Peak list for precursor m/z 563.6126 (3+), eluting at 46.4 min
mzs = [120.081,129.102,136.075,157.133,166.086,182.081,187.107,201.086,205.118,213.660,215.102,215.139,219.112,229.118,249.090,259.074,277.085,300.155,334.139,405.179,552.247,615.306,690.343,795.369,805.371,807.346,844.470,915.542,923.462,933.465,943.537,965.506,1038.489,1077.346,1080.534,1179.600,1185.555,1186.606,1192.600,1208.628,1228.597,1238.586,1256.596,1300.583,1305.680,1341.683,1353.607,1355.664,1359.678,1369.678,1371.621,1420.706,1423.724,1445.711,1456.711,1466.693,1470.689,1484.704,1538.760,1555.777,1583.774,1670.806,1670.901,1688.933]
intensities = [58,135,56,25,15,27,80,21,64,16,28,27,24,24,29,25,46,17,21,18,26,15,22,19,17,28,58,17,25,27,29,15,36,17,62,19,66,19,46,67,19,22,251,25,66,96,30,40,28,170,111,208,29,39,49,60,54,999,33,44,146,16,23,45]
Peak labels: 205.118 y2, 277.085 b2, 405.179 b3, 552.247 b4, 795.369 b6, 923.462 b7, 1038.489 b8, 1185.555 b9, 1256.596 b10, 1369.678 b11, 1484.704 b12, 1583.774 b13, 187.107 y2-H2O, 259.074 b2-H2O, 1192.600 b10-CH4SO, 1238.586 b10-H2O, 1305.680 b11-CH4SO, 1420.706 b12-CH4SO, 1466.693 b12-H2O, 249.090 a2, 1228.597 a10, 1341.683 a11, 1456.711 a12, 1555.777 a13, 215.102 internal DV, 219.112 internal FA, 229.118 internal LD, 300.155 internal ALD, 334.139 internal DFA, 120.081 Imm-F
Putative peptide: M(ox)EKFKDKDFALDVS 99%
Modified residues: oxidation on M1 | Calculated monoisotopic mass: 1687.8127 Da | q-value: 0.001 | Source protein: Discoidin domain-containing receptor 2 (DDR2, Q16832) | Position in protein: 585-598 | Measured neutral mass: 1687.816 Da

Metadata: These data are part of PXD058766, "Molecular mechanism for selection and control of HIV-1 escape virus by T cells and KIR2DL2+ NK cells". The study's record names Homo sapiens and Human immunodeficiency virus 1. The study examines how HLA-C*12:02-restricted CD8+ T cells select an HIV-1 Pol escape mutant (PolV472A) and how KIR2DL2+ NK cells recognise cells infected with it. HLA class I immunopeptidomes were profiled from CD4.221-C*12:02 cells infected with wild-type NL4-3 or the PolV472A mutant virus, each sample split into odd and even HPLC fraction pools. Sample details: strain: CD4.221-C*12:02; material: B lymphoblastoid cells; treatment: HIV-1 NL4-3 infection; genotype: virus wild type; time: 3 days post infection; extract: HLA class I peptides (W6/32 immunoprecipitation); fraction: odd fraction pool. There was no protease digestion in this experiment. The spectra were recorded on Q Exactive HF.